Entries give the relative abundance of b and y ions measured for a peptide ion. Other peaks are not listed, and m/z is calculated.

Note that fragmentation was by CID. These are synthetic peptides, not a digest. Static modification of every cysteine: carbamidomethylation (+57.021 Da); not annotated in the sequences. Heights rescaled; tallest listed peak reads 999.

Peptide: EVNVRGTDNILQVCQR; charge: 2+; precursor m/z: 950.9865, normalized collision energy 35
303.178 7 y2
343.161 9 b3
436.217 2 b8++
442.230 9 b4
463.208 33 y3
493.239 4 b9++
515.777 1 y8++
549.781 8 b10++
562.277 43 y4
573.290 2 y9++
598.331 63 b5
606.323 5 b11++
623.814 4 y10++
652.325 2 y11++
655.352 16 b6
670.352 8 b12++
690.335 70 y5
730.375 30 y12++
756.400 19 b7
779.910 32 y13++
799.901 24 b14++
803.419 76 y6
836.931 34 y14++
863.931 9 b15++
871.427 864 b8
886.465 417 y15++
916.503 61 y7
985.470 32 b9
1030.546 999 y8
1098.554 39 b10
1145.573 38 y9
1211.638 76 b11
1246.621 30 y10
1303.642 201 y11
1339.696 60 b12
1438.765 51 b13
1459.743 1 y12
1558.812 1 y13
1598.796 18 b14
1672.855 1 y14
1726.854 40 b15

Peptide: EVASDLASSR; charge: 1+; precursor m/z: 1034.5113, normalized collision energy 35
300.155 2 b3
349.183 15 y3
387.187 17 b4
420.220 28 y4
533.304 999 y5
615.298 18 b6
648.331 33 y6
686.336 22 b7
735.363 19 y7
773.368 8 b8
806.400 27 y8
860.400 2 b9
905.469 270 y9

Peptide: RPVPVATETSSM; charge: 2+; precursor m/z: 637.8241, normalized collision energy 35
237.090 176 y2
254.161 67 b2
324.122 105 y3
353.230 205 b3
361.221 6 b7++
425.170 94 y4
450.282 22 b4
476.267 175 b9++
519.783 109 b10++
549.351 158 b5
554.213 999 y5
563.299 214 b11++
620.388 790 b6
655.260 71 y6
721.436 183 b7
726.297 70 y7
825.366 14 y8
850.478 224 b8
922.419 208 y9
951.526 246 b9
1021.487 77 y10
1038.558 315 b10
1118.540 2 y11
1125.590 105 b11

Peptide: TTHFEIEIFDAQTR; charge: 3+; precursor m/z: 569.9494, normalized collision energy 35
175.119 14 y1
202.616 5 y3++
203.103 4 b2
238.135 10 y4++
244.119 6 b4++
276.167 120 y2
295.648 17 y5++
308.640 7 b5++
340.162 13 b3
365.182 22 b6++
369.182 446 y6++
404.225 207 y3
425.725 290 y7++
429.703 192 b7++
475.262 554 y4
486.245 969 b8++
490.246 87 y8++
546.788 65 y9++
559.779 999 b9++
590.289 960 y5
611.309 24 y10++
616.273 34 b5
617.293 829 b10++
652.812 320 b11++
684.843 27 y11++
716.841 136 b12++
729.357 132 b6
737.358 810 y6
850.442 100 y7
858.399 460 b7
971.483 460 b8
979.484 5 y8
1118.552 20 b9
1233.579 11 b10
1304.616 2 b11

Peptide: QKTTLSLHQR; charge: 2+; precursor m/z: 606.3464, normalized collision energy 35
175.119 5 y1
257.161 46 b2
303.178 18 y2
320.680 1 y5++
330.190 1 b6++
358.208 1 b3
440.236 5 y3
459.256 7 b4
478.270 60 y8++
519.291 10 b9++
542.317 326 y9++
553.320 6 y4
572.340 13 b5
640.353 1 y5
753.437 8 y6
772.456 5 b7
909.515 13 b8
955.532 194 y8
1037.574 6 b9
1083.627 999 y9

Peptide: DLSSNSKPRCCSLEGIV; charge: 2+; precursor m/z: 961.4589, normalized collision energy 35
288.192 2 y3
316.150 23 b3
403.182 12 b4
415.206 13 b8++
417.234 8 y4
493.257 7 b9++
517.225 37 b5
530.318 22 y5
547.260 13 y9++
573.272 12 b10++
595.786 22 y10++
604.257 85 b6
617.350 21 y6
653.287 26 b11++
696.803 50 b12++
703.350 120 y12++
732.352 157 b7
753.345 87 b13++
760.371 102 y13++
777.381 24 y7
803.887 234 y14++
817.867 407 b14++
829.405 51 b8
846.377 405 b15++
847.403 216 y15++
902.919 974 b16++
903.945 820 y16++
937.412 24 y8
985.506 26 b9
1093.513 44 y9
1145.537 33 b10
1190.566 999 y10
1305.567 21 b11
1318.661 80 y11
1392.599 32 b12
1405.693 58 y12
1505.683 35 b13
1519.736 29 y13
1606.768 9 y14
1634.726 21 b14
1693.800 5 y15

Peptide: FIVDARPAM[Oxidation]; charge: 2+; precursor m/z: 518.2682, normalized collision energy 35
166.053 13 y1
237.090 6 y2
261.160 432 b2
281.144 1 y5++
334.143 137 y3
338.658 1 y6++
360.228 118 b3
388.192 99 y7++
400.227 1 b7++
435.745 3 b8++
444.734 29 y8++
475.255 67 b4
490.244 88 y4
546.292 32 b5
561.281 130 y5
676.308 335 y6
702.393 137 b6
775.377 999 y7
799.446 2 b7
870.483 29 b8
888.461 7 y8

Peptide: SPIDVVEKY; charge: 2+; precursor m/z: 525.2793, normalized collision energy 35
182.081 272 y1
185.092 121 b2
298.176 205 b3
310.176 326 y2
319.181 5 y5++
413.203 307 b4
433.237 245 y7++
434.742 183 b8++
439.219 257 y3
481.763 654 y8++
512.271 385 b5
538.287 419 y4
611.340 315 b6
637.356 352 y5
740.383 591 b7
752.383 999 y6
865.467 444 y7
868.477 525 b8
962.519 15 y8